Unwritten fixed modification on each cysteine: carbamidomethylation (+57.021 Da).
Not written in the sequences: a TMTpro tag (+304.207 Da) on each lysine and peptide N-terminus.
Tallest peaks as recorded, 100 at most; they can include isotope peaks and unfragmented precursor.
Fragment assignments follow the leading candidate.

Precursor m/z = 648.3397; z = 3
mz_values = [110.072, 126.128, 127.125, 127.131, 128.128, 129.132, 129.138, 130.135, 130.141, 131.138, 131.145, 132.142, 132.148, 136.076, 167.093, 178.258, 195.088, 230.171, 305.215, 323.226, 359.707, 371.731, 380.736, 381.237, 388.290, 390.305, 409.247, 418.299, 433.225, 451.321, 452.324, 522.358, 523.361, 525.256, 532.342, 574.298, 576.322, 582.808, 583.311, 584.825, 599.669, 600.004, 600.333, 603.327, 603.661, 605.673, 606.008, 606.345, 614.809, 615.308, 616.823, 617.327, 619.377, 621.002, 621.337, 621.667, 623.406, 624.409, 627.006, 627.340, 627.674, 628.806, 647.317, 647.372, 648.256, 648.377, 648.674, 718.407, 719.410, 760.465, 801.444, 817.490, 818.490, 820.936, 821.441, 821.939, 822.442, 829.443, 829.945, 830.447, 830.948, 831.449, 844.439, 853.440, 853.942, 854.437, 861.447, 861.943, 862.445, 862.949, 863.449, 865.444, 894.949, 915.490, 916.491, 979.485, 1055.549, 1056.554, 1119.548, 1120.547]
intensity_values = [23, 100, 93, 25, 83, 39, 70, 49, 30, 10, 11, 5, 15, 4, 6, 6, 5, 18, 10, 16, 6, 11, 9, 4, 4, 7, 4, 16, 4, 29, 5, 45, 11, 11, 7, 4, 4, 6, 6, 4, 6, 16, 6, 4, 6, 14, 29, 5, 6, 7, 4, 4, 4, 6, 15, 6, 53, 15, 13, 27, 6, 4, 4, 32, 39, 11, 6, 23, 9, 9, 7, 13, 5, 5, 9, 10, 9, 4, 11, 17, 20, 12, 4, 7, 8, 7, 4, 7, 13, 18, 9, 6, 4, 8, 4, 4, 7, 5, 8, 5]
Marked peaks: 451.32 (y1 +K) | 522.36 (y2 +A) | 623.41 (y3 +T) | 760.47 (y4 +H) | 380.74 (y4^2) | 817.49 (y5 +G) | 409.25 (y5^2) | 418.30 (b1 +I) | 532.34 (b2 +N) | 718.41 (b4 +DA) | 865.44 (b5 +M[Oxidation]) | 979.49 (b6 +N) | 371.73 (y4-H2O^2) | 801.44 (b5-CH4SO) | 915.49 (b6-CH4SO) | 1119.55 (b8-CH4SO) | 390.31 (a1) | 619.38 (a3) | 627.01 (precursor-CH4SO^3) | 110.07 (imm. H) | 305.22 (whole tag) | 126.13 (reporter ion) | 127.13 (reporter ion) | 127.13 (reporter ion) | 128.13 (reporter ion) | 129.13 (reporter ion) | 129.14 (reporter ion) | 130.14 (reporter ion) | 130.14 (reporter ion) | 131.14 (reporter ion) | 131.15 (reporter ion) | 132.14 (reporter ion) | 132.15 (reporter ion) | 381.24 (y4^2 13C) | 452.32 (y1 13C) | 523.36 (y2 13C) | 624.41 (y3 13C) | 627.34 (precursor-CH4SO^3 13C) | 627.67 (precursor-CH4SO^3 13C2) | 719.41 (b4 13C) | 818.49 (y5 13C) | 916.49 (b6-CH4SO 13C) | 1120.55 (b8-CH4SO 13C)
Top candidate: INDAM[Oxidation]NM[Oxidation]GHTAK (confidence 99%)
Modified residues: oxidation on M5 and oxidation on M7
Formula: C68[13C]14H137N19[15N]4O26S2
Monoisotopic mass: 1941.9898 Da
Mass error: +3.9 ppm
Bonds covered: 10 of 11
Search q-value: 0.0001
Protein's organism: Mus musculus
Precursor neutral mass: 1941.997 Da

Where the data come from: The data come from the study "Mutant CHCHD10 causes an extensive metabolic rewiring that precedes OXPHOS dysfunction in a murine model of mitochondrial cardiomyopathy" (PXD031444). Source organism: Mus musculus. The sample: material: heart. Protease: trypsin. Run on Orbitrap Fusion Lumos, fragmented with HCD.